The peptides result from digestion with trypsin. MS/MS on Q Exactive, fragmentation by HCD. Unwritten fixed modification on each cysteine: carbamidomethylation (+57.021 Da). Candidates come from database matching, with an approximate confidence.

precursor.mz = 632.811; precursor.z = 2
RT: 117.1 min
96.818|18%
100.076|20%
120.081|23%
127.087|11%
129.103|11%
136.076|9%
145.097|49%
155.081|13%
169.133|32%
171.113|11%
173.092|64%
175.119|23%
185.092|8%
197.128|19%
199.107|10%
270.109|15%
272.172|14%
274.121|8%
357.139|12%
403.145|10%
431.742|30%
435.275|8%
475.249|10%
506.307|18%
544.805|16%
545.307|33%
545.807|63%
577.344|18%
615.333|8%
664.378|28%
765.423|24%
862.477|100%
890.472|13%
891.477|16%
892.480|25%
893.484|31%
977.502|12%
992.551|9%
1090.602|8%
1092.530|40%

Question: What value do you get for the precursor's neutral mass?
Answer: 1263.607 Da, obtained as 2 × (m/z − 1.00728).

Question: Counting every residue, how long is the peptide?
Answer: It has 12 residues.

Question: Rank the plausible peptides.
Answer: ATS[Formyl]DPTSAAFLR [fairly confident, 90%]

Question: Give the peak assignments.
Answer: 862.477 = y8, 173.092 = b2, 145.097 = a2, 1092.530 = y10, 431.742 = y8(2+), 664.378 = y6, 765.423 = y7, 120.081 = Imm-F, 175.119 = y1, 506.307 = y4, 577.344 = y5, 270.109 = b3-H2O, 155.081 = b2-H2O, 977.502 = y9, 171.113 = int PT-CO, 199.107 = int PT, 403.145 = b4, 435.275 = y3

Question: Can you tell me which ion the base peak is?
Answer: The peak at m/z 862.477 is assigned to y8, which represents the last 8 residues (PTSAAFLR), charge 1+.

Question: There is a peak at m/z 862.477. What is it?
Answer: m/z 862.477 = y8; the last 8 residues (PTSAAFLR), charge 1+.